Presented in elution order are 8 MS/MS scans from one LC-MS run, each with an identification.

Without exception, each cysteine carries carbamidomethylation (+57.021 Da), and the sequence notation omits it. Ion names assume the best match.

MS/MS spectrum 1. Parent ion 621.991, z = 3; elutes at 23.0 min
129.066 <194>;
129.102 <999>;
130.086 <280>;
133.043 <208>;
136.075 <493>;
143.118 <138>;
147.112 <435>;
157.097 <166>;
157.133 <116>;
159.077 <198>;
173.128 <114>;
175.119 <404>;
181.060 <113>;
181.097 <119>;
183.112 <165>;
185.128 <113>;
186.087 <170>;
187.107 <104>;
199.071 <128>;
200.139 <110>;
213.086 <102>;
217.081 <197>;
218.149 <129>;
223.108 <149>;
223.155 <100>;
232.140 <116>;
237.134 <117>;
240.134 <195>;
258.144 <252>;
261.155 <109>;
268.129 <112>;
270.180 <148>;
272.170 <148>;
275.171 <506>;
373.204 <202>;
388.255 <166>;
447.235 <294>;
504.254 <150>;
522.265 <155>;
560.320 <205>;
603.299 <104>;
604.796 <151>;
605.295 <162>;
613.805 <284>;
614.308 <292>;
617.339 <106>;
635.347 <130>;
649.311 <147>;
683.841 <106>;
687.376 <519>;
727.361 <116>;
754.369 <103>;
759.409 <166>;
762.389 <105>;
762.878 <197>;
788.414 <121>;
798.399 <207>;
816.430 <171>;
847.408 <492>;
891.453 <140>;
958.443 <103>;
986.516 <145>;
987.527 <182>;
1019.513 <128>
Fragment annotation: 129.102 a2 | 136.075 imm. Y | 157.097 b2 | 175.119 y1 | 232.140 y2 | 270.180 b3 | 603.299 y5 | 986.516 y9
Candidate peptides:
* GVIAASAGNHAQALAYHGR [strong, 90%]
Calculated monoisotopic mass: 1862.9500 Da | Order not fixed by the main ion series: G1-V2, A4-H10, A11-L14, A15-H17

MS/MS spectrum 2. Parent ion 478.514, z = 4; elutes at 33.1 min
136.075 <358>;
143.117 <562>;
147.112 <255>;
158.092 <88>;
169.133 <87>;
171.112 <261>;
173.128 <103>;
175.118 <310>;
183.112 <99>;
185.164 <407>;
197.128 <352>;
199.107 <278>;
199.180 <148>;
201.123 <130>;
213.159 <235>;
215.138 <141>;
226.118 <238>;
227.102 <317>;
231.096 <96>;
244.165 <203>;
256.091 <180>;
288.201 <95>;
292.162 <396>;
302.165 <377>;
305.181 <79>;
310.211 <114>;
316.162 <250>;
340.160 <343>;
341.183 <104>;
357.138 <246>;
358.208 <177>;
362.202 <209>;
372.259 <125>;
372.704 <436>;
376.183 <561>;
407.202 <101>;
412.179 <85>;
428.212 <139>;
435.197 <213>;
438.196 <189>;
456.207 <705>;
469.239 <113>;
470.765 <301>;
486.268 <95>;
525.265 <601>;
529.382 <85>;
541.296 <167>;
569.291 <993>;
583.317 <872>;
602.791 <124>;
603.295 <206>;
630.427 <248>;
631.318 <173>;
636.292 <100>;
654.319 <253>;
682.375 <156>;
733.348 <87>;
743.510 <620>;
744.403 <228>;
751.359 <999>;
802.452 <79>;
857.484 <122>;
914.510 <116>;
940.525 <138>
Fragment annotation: 143.117 a2 | 147.112 y1 | 171.112 b2 | 244.165 y2 | 292.162 y5(2+) | 341.183 y3-NH3 | 358.208 y3 | 469.239 y4-NH3 | 486.268 y4 | 583.317 y5 | 914.510 b9
Candidate peptides:
* VAPEAHPVLLTEAPQNPK [strong, 90%]
Calculated monoisotopic mass: 1910.0262 Da | Order not fixed by the main ion series: V1-A2, P3-L9, L10-A13

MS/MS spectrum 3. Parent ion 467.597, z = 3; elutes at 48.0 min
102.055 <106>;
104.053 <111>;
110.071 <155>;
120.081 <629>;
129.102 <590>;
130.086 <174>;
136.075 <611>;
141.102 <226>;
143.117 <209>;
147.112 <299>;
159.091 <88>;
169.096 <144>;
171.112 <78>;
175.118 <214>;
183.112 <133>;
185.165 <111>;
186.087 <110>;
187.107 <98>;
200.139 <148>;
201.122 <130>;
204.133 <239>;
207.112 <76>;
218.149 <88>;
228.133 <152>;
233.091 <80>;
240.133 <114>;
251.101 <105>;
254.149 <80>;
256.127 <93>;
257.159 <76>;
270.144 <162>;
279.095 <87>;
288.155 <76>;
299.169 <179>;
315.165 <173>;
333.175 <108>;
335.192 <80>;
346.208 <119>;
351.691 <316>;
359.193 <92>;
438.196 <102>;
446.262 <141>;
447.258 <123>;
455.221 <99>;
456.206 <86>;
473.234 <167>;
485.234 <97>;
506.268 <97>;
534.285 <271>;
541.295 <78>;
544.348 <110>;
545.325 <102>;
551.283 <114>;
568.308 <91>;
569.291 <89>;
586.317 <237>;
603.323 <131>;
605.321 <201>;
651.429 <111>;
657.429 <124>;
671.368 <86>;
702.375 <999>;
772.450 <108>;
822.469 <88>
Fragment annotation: 129.102 y1-H2O | 130.086 y1-NH3 | 147.112 y1 | 200.139 y2-H2O | 201.122 y2-NH3 | 218.149 y2 | 256.127 internal PAS | 270.144 b3-H2O | 288.155 b3 | 299.169 internal LAN | 346.208 y4 | 351.691 y8(2+) | 359.193 b4 | 447.258 y5 | 455.221 b5-H2O | 456.206 b5-NH3 | 473.234 b5 | 485.234 internal PASTGA | 534.285 y6 | 568.308 b6-H2O | 569.291 b6-NH3 | 586.317 b6 | 605.321 y7 | 702.375 y8
Candidate peptides:
* SSLANLIPASTGAAK [very strong, 99%]
Calculated monoisotopic mass: 1399.7671 Da | Order not fixed by the main ion series: S1-L3, G12-A13

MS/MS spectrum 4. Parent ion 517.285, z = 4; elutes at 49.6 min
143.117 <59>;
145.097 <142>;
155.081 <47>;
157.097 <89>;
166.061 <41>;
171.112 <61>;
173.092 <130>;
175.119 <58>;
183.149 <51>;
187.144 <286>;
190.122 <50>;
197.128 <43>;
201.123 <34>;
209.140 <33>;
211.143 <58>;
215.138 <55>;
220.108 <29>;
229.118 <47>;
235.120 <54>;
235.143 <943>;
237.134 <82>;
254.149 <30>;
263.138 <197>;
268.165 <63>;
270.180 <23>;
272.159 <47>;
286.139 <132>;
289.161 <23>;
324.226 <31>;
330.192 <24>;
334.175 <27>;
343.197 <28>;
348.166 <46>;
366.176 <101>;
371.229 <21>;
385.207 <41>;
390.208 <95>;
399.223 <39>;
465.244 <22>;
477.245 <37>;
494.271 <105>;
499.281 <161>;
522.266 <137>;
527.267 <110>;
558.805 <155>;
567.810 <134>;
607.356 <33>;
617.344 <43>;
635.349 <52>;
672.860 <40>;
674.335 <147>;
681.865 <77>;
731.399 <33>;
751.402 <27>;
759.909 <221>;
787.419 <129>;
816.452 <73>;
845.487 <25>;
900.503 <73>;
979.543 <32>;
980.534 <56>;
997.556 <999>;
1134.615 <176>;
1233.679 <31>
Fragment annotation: 143.117 internal VA-CO | 145.097 internal AT-CO | 155.081 internal AT-H2O | 157.097 internal GV | 171.112 internal VA | 173.092 internal AT | 175.119 y1 | 183.149 internal PL-CO | 187.144 internal TL-CO | 197.128 internal TL-H2O | 201.123 internal VE-CO | 209.140 internal VH-CO | 211.143 internal PL | 215.138 internal TL | 229.118 internal VE | 235.120 internal HP | 235.143 a2 | 237.134 internal VH | 254.149 internal VAT-H2O | 263.138 b2 | 270.180 internal LGV | 272.159 internal VAT | 286.139 internal GVE | 289.161 y2 | 324.226 internal PLL | 334.175 b3 | 343.197 internal ATLG | 348.166 internal EVH-H2O | 366.176 internal EVH | 371.229 internal TLGV | 385.207 y6-H2O(2+) | 390.208 y3 | 399.223 internal LGVE | 465.244 internal VEVH | 499.281 y8(2+) | 527.267 y4 | 558.805 y9-H2O(2+) | 567.810 y9(2+) | 617.344 y10(2+) | 672.860 y11-H2O(2+) | 674.335 y5 | 681.865 y11(2+) | 731.399 y12(2+) | 751.402 y13-NH3(2+) | 759.909 y13(2+) | 787.419 y6 | 816.452 y14(2+) | 900.503 y7 | 979.543 y8-H2O | 980.534 y8-NH3 | 997.556 y8 | 1134.615 y9 | 1233.679 y10
Candidate peptides:
* YVATLGVEVHPLLFHTNR [very strong, 99%]
Calculated monoisotopic mass: 2065.1109 Da | Order not fixed by the main ion series: Y1-V2

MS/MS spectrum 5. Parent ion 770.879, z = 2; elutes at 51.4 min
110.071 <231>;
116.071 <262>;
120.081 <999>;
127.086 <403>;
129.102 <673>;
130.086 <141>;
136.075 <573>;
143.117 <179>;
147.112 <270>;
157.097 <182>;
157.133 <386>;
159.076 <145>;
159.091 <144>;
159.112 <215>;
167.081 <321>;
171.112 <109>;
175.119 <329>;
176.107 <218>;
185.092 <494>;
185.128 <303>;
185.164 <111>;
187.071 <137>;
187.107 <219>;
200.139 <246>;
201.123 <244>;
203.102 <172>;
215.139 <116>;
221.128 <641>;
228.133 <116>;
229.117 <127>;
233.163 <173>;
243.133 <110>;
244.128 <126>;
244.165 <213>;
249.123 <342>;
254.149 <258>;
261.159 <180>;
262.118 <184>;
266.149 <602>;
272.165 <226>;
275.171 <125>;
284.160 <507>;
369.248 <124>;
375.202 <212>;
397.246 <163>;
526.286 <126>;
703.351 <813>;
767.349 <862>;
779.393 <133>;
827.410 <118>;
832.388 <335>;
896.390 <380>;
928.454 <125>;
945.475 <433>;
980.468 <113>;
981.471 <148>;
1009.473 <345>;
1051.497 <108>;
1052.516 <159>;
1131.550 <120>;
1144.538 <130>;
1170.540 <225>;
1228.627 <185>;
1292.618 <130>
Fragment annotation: 120.081 imm. F | 175.119 y1 | 221.128 a2 | 249.123 b2 | 266.149 internal PSV-H2O | 284.160 internal PSV | 397.246 internal PSVI | 526.286 internal PSVIE | 703.351 y7-CH4SO | 767.349 y7 | 832.388 y8-CH4SO | 896.390 y8 | 945.475 y9-CH4SO | 1009.473 y9 | 1228.627 y12-CH4SO | 1292.618 y12
Candidate peptides:
* FTPSVIEPSFGM[Oxidation]GR [strong, 90%]
Calculated monoisotopic mass: 1539.7392 Da | Order not fixed by the main ion series: F1-T2, P3-V5, P8-G13

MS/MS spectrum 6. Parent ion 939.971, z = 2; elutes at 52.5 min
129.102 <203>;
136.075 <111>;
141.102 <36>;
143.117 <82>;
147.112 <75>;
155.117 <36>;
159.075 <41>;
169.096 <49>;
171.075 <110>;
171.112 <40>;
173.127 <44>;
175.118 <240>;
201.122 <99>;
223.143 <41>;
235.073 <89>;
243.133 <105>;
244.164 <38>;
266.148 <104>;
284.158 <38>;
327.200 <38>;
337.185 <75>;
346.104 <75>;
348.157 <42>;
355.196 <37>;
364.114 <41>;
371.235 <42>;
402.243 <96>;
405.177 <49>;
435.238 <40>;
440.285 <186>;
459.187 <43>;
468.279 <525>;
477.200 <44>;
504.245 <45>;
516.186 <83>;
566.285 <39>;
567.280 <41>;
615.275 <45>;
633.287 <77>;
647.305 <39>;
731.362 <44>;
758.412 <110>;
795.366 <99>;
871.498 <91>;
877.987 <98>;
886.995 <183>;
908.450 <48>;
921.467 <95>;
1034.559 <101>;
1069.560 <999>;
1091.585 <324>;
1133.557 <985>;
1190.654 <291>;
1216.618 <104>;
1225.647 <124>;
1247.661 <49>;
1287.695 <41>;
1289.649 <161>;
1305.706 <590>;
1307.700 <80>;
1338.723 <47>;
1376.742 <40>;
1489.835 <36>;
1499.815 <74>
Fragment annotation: 175.118 y1 | 243.133 b2 | 346.104 internal ESM[Oxidation]-H2O | 348.157 internal SM[Oxidation]L | 364.114 internal ESM[Oxidation] | 405.177 internal SM[Oxidation]LG | 435.238 y3 | 459.187 b4-H2O | 477.200 b4 | 567.280 y10(2+) | 647.305 b6 | 731.362 y7-CH4SO | 795.366 y7 | 908.450 y8 | 1069.560 y10-CH4SO | 1133.557 y10 | 1225.647 y12-CH4SO | 1289.649 y12
Candidate peptides:
* IESM[Oxidation]LGVPQLSTGDM[Oxidation]LR [very strong, 99%]
Calculated monoisotopic mass: 1877.9227 Da | Order not fixed by the main ion series: I1-E2, S3-M4, P8-Q9, S11-D14, M15-L16

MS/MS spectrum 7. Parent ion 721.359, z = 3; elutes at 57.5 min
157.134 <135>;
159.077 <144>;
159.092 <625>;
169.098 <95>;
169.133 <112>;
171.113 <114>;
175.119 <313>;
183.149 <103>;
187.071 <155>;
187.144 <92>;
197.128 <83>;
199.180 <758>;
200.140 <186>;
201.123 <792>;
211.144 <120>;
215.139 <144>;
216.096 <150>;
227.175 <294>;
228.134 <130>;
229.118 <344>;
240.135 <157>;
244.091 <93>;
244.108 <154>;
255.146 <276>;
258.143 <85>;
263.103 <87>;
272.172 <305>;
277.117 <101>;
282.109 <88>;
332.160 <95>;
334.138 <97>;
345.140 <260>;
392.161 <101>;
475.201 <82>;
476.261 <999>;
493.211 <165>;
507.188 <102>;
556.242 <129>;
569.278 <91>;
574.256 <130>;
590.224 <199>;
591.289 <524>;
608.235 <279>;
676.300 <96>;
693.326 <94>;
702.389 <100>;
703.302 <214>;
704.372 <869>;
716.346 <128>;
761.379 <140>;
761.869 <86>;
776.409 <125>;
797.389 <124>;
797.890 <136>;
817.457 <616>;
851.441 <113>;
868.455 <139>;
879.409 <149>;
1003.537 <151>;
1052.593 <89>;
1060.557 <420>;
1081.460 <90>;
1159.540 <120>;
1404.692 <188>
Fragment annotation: 159.092 imm. W | 175.119 y1 | 199.180 a2 | 201.123 internal LD-CO | 216.096 internal QS | 227.175 b2 | 229.118 internal LD | 240.135 internal EK-H2O | 244.108 internal GW | 255.146 y2-NH3 | 258.143 internal EK | 272.172 y2 | 476.261 y4 | 574.256 y5-NH3 | 591.289 y5 | 704.372 y6 | 817.457 y7 | 1003.537 y8 | 1060.557 y9 | 1159.540 b10
Candidate peptides:
* LIEKDCQSQGWLLDGFPR [very strong, 99%]
Calculated monoisotopic mass: 2161.0626 Da | Order not fixed by the main ion series: E3-Q9, G15-F16

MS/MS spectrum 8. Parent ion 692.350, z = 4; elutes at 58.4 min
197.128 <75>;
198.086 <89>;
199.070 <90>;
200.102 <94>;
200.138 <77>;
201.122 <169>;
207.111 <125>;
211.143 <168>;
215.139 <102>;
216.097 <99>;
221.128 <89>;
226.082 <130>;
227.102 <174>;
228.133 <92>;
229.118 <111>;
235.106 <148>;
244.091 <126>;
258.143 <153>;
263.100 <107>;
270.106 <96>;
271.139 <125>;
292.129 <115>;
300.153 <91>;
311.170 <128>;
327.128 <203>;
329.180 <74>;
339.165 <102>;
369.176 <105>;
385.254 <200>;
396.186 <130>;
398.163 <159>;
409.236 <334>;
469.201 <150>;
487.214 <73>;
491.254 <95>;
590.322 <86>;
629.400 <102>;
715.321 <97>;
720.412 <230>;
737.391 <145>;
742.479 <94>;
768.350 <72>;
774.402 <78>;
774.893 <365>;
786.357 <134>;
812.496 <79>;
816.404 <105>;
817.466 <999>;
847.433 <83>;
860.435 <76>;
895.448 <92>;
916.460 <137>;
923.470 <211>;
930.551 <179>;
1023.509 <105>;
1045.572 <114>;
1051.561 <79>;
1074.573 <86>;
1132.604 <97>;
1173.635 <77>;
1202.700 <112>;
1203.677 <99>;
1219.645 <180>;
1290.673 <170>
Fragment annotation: 198.086 internal SAG-H2O | 199.070 b2-H2O | 200.102 internal QA | 201.122 internal LD-CO | 207.111 internal AY-CO | 211.143 internal LP | 216.097 internal SAG | 229.118 internal LD | 235.106 internal AY | 258.143 internal SGI | 270.106 b3-H2O | 271.139 internal QAA | 292.129 internal YQ | 300.153 internal ALD | 327.128 b4-H2O | 329.180 internal ASGI | 385.254 y3 | 398.163 b5-H2O | 409.236 y7(2+) | 469.201 b6-H2O | 487.214 b6 | 715.321 b8 | 720.412 y6 | 768.350 b9-H2O | 774.402 y15(2+) | 786.357 b9 | 817.466 y7 | 930.551 y8 | 1045.572 y9 | 1132.604 y10 | 1219.645 y11 | 1290.673 y12
Candidate peptides:
* ESAGAALDAYQAASGIASSDLPPTHPIR [strong, 90%]
Calculated monoisotopic mass: 2765.3620 Da | Order not fixed by the main ion series: E1-A6, L7-D8, Y10-A13, S14-I16, P23-H25, P26-R28

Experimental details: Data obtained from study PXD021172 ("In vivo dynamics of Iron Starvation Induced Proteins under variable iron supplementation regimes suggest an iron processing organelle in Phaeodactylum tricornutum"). In terms of species, the sample is from Phaeodactylum tricornutum. The sample: material: cells. Protease: trypsin. The mass spectrometer was Q Exactive Plus.